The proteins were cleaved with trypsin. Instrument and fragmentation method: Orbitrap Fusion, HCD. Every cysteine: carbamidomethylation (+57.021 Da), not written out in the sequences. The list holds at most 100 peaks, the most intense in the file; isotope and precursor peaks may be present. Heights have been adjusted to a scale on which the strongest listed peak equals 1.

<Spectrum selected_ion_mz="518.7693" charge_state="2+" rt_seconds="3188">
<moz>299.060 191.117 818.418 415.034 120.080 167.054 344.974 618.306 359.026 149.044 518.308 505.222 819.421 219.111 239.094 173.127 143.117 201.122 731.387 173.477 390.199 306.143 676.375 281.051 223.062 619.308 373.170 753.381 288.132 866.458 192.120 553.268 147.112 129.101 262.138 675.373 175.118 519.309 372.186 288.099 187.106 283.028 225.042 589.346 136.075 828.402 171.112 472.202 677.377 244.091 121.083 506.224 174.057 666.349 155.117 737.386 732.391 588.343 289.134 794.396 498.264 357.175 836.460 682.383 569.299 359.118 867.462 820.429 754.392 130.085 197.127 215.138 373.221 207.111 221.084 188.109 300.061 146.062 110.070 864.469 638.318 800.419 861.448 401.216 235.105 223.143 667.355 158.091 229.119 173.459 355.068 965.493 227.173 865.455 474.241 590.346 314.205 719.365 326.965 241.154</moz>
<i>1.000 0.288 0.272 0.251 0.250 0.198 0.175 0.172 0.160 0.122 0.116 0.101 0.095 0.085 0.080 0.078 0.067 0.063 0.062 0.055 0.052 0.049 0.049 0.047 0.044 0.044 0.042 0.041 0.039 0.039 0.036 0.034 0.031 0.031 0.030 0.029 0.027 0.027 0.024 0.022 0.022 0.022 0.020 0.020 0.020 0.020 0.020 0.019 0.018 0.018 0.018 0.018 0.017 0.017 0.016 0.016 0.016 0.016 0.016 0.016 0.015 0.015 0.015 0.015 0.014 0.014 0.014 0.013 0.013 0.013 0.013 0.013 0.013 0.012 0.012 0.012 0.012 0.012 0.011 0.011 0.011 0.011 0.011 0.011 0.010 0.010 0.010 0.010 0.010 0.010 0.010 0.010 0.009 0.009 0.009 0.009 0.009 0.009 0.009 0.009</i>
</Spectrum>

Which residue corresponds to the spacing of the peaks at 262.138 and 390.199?
Peak-to-peak difference 128.061; matches glutamine (Q), residue mass 128.059.

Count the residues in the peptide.
A total of 9 residues.

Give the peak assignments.
- a2, 191.117
- y7, 818.418
- immonium F, 120.080
- y5, 618.306
- y4, 505.222
- y7 isotope, 819.421
- b2, 219.111
- y6, 731.387
- y3, 390.199
- b3, 306.143
- y5 isotope, 619.308
- y3-NH3, 373.170
- b3-H2O, 288.132
- a2 isotope, 192.120
- y1, 147.112
- y1-H2O, 129.101
- y2, 262.138
- y3-H2O, 372.186
- internal IDQD, 472.202
- immonium F isotope, 121.083
- y4 isotope, 506.224
- y6 isotope, 732.391
- b3-H2O isotope, 289.134
- internal IDQ, 357.175
- internal DQD, 359.118
- y7 2nd isotope, 820.429
- y1-NH3, 130.085
- b4-H2O, 401.216
- y8, 965.493
- y8-H2O++, 474.241
- internal SII, 314.205

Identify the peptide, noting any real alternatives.
1) AFSIIDQDK | 0.99

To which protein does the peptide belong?
Parvalbumin (ROHU_012296, A0A498NAJ1), residues 47 to 55.

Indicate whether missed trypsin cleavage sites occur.
No.